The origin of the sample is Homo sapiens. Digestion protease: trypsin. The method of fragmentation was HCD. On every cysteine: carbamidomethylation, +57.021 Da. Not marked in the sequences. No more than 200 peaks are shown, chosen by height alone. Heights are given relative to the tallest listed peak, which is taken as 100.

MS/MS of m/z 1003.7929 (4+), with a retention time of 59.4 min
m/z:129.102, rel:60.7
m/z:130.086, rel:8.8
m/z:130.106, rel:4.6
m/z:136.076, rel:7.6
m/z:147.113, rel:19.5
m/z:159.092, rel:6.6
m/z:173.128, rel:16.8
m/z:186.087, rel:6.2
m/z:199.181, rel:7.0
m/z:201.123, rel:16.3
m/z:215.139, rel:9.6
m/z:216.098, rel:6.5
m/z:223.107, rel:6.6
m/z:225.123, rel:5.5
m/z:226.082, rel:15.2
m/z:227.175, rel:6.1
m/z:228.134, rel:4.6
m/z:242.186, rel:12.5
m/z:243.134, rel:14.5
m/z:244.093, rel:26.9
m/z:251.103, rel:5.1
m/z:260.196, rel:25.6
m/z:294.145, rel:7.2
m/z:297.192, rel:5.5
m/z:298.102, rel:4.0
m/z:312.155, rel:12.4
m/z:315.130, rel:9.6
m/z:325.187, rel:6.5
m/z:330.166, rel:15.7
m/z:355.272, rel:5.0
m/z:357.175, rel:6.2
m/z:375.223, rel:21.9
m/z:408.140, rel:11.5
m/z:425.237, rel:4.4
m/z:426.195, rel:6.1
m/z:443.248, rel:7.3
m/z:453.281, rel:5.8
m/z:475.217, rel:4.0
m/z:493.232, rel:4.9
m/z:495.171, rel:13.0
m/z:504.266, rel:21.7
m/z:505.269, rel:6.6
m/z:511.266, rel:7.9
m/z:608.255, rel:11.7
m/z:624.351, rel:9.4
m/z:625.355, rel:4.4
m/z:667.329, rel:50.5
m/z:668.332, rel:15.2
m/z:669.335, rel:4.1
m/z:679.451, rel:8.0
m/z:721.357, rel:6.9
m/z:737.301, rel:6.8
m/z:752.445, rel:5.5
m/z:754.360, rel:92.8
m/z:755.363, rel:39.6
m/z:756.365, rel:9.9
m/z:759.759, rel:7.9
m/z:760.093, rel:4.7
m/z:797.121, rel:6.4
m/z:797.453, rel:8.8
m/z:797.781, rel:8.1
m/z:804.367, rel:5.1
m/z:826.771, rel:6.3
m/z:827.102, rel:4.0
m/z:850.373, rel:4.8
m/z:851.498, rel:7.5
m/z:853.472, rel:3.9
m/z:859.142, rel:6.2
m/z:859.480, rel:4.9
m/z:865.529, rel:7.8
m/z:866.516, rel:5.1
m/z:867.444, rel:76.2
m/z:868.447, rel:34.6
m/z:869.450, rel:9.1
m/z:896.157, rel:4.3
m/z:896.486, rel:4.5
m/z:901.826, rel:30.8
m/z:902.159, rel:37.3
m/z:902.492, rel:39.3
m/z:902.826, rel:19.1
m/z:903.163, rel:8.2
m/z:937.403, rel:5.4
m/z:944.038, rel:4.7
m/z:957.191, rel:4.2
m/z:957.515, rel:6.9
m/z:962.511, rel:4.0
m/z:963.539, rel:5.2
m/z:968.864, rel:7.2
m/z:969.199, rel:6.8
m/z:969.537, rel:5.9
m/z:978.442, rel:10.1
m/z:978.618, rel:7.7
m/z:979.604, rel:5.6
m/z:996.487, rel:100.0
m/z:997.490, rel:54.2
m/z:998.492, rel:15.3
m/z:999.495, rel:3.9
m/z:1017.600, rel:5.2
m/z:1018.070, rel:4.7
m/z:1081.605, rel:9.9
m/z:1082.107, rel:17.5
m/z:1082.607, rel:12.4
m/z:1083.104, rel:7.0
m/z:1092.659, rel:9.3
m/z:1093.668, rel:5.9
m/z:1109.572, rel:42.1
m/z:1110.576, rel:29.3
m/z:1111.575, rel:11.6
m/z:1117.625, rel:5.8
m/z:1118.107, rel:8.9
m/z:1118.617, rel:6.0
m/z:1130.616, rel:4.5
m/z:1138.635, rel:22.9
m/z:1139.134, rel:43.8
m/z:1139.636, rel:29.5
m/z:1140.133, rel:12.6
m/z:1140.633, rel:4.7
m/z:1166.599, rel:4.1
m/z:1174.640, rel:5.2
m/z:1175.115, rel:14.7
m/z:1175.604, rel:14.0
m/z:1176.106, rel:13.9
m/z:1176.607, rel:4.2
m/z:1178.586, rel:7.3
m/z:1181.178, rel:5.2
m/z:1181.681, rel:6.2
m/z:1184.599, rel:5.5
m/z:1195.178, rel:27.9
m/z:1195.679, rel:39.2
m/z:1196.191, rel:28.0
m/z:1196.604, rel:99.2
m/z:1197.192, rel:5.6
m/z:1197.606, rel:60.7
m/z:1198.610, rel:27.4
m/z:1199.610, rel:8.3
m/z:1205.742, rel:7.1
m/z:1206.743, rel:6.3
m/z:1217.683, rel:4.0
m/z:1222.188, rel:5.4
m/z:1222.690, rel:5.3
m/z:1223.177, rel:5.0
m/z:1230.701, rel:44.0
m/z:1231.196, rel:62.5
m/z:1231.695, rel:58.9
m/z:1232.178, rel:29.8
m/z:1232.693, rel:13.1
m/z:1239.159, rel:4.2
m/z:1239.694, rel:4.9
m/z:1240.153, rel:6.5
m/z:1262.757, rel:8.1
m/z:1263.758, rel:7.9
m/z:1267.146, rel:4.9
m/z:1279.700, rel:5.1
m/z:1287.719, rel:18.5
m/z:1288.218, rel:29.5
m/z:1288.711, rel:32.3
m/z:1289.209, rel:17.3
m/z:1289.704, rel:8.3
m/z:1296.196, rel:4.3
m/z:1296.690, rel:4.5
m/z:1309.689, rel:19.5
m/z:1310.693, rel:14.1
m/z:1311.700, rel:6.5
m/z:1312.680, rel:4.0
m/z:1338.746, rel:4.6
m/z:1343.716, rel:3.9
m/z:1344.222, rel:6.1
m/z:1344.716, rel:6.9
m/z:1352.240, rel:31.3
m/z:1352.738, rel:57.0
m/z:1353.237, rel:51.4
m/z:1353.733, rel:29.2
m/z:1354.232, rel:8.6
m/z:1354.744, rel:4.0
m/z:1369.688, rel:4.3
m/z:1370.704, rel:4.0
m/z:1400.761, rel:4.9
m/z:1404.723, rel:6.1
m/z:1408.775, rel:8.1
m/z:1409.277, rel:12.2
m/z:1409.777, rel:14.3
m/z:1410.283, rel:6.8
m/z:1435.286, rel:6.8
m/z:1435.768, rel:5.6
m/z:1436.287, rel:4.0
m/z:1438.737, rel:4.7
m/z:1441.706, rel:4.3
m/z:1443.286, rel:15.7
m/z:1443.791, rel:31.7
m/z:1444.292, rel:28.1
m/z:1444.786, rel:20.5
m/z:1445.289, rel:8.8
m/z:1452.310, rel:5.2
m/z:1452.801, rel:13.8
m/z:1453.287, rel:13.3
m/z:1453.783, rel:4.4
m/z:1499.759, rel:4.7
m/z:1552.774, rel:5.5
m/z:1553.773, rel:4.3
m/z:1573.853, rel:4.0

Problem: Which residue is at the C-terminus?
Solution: Lysine, symbol K.

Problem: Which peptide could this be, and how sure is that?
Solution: ILKPGGIWINLGPLLYHFENLANELSIELSYEDIK, confident, 99%

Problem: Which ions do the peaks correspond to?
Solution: y1-18 at 129.102, y1-17 at 130.086, y1-18 isotope at 130.106, imm. Y at 136.076, y1 at 147.113, imm. W at 159.092, int. LS-28 at 173.128, int. AN at 186.087, a2 at 199.181, int. LS at 201.123, int. EL-28 at 215.139, int. EN-28 at 216.098, int. SY-28 at 223.107, int. EL-18 at 225.123, int. EN-18 at 226.082, b2 at 227.175, int. IN at 228.134, y2-18 at 242.186, int. EL at 243.134, int. EN at 244.093, int. SY at 251.103, y2 at 260.196, int. ELS-18 at 312.155, int. ANE at 315.130, int. PGGI at 325.187, int. ELS at 330.166, b3 at 355.272, int. ENL at 357.175, y3 at 375.223, int. YED at 408.140, int. ELSI at 443.248, int. ELSY at 493.232, int. SYED at 495.171, y4 at 504.266, y4 isotope at 505.269, int. PGGIW at 511.266, int. PLLYH at 624.351, int. PLLYH isotope at 625.355, y5 at 667.329, y5 isotope at 668.332, y5 2nd isotope at 669.335, b7 at 679.451, y6 at 754.360, y6 isotope at 755.363, y6 2nd isotope at 756.365, b21(3+) at 797.121, b21(3+) isotope at 797.453, b21(3+) 2nd isotope at 797.781, b8 at 865.529, b16-17(2+) at 866.516, y7 at 867.444, y7 isotope at 868.447, y7 2nd isotope at 869.450, b24(3+) at 901.826, b24(3+) isotope at 902.159, b24(3+) 2nd isotope at 902.492, b24(3+) 3rd isotope at 902.826, b9 at 978.618, y8 at 996.487, y8 isotope at 997.490, y8 2nd isotope at 998.492, y8 3rd isotope at 999.495, b19(2+) at 1081.605, b19(2+) isotope at 1082.107, b19(2+) 2nd isotope at 1082.607, b19(2+) 3rd isotope at 1083.104, b10 at 1092.659, b10 isotope at 1093.668, y9 at 1109.572, y9 isotope at 1110.576, y9 2nd isotope at 1111.575, b20(2+) at 1138.635, b20(2+) isotope at 1139.134, b20(2+) 2nd isotope at 1139.636, b20(2+) 3rd isotope at 1140.133, y10-18 at 1178.586, b21(2+) at 1195.178, b21(2+) isotope at 1195.679, b21(2+) 2nd isotope at 1196.191, y10 at 1196.604, y10 isotope at 1197.606, y10 2nd isotope at 1198.610, y10 3rd isotope at 1199.610, b11 at 1205.742, b11 isotope at 1206.743, b22-17(2+) at 1222.188, b22-17(2+) isotope at 1222.690, b22(2+) at 1230.701, b22(2+) isotope at 1231.196, b22(2+) 2nd isotope at 1231.695, b12 at 1262.757, b12 isotope at 1263.758, b23(2+) at 1287.719, b23(2+) isotope at 1288.218, b23(2+) 2nd isotope at 1288.711, b23(2+) 3rd isotope at 1289.209, y11 at 1309.689, y11 isotope at 1310.693, y11 2nd isotope at 1311.700, b24-17(2+) at 1343.716, b24-17(2+) isotope at 1344.222, b24-17(2+) 2nd isotope at 1344.716, b24(2+) at 1352.240, b24(2+) isotope at 1352.738, b24(2+) 2nd isotope at 1353.237, b24(2+) 3rd isotope at 1353.733, b25(2+) at 1408.775, b25(2+) isotope at 1409.277, b25(2+) 2nd isotope at 1409.777, b25(2+) 3rd isotope at 1410.283, y12 at 1438.737, b26-18(2+) at 1443.286, b26-17(2+) at 1443.791, b26-17(2+) isotope at 1444.292, b26-17(2+) 2nd isotope at 1444.786, b26-17(2+) 3rd isotope at 1445.289, b26(2+) at 1452.310, b26(2+) isotope at 1452.801, y13 at 1552.774, y13 isotope at 1553.773